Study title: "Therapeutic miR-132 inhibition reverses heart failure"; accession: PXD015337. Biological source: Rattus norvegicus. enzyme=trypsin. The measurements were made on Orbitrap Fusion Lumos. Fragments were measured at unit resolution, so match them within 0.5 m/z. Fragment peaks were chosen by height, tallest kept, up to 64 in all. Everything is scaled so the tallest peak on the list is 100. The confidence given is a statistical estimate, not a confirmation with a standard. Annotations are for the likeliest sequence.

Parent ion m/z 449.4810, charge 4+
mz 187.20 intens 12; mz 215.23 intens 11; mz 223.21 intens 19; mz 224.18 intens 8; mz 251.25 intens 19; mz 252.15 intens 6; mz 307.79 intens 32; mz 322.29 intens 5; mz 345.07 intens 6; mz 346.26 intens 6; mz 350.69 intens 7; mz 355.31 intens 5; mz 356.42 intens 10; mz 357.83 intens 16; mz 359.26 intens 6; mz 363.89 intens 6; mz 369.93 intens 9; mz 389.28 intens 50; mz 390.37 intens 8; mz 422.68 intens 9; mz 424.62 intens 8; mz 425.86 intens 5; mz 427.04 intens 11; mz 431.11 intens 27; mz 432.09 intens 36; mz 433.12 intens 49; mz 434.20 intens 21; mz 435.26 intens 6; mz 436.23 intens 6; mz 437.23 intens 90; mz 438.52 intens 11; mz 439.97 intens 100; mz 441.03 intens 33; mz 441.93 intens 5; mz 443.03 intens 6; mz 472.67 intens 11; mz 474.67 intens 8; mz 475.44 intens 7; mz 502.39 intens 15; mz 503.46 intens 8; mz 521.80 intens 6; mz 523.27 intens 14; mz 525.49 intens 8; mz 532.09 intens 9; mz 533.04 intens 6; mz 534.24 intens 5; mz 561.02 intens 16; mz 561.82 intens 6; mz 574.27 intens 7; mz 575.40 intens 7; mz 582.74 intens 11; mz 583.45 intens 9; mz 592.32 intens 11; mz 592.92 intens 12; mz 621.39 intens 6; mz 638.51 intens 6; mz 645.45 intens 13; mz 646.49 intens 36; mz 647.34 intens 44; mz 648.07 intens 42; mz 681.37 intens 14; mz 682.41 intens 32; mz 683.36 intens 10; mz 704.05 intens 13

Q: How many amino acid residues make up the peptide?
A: It contains 15 residues.

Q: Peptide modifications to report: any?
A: No.

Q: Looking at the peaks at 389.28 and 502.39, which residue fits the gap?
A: Spacing 113.11 -> leucine or isoleucine (L/I), residue mass 113.08.

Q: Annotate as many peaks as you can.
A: 389.28 is y3, 502.39 is y4, 215.23 is b3²⁺, 369.93 is b6²⁺, 474.67 is b8²⁺, 525.49 is b9²⁺, 582.74 is b10²⁺, 647.34 is b11²⁺, 432.09 is b11³⁺, 704.05 is b12²⁺, 390.37 is y3 iso1

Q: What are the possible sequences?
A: HYKDGHPITDELLEK
Certainty: fairly high, 90%
Also possible: none

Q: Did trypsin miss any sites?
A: Missed sites: 1, after K3.

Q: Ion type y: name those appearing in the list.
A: y3 and y4.

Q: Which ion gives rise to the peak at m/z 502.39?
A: Ion y4 is the peak at m/z 502.39: the last 4 residues (LLEK), charge 1+.